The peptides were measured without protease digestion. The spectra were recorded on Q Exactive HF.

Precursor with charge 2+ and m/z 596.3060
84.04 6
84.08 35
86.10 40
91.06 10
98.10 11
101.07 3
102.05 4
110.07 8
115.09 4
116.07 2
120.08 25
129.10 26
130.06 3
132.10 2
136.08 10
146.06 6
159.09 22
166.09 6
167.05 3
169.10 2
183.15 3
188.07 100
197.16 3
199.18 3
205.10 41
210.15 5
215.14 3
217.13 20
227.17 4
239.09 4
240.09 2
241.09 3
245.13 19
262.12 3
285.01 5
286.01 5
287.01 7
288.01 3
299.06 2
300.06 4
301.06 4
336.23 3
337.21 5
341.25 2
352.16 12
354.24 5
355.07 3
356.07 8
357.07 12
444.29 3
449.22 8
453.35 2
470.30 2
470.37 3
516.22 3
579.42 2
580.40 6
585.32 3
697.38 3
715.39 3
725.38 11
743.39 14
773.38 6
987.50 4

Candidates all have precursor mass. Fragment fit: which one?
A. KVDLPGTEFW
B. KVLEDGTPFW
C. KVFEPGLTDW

Candidate B, KVLEDGTPFW.

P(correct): 0.99
Labelled peaks: y1 (205.10), y2 (352.16), y3 (449.22), b3 (341.25), b4 (470.30), b5 (585.32), b7 (743.39), b9 (987.50), b7-18 (725.38), a7 (715.39), imm E-18 (84.04), imm K-17 (84.08), imm L/I (86.10), imm E (102.05), imm F (120.08), imm W (159.09)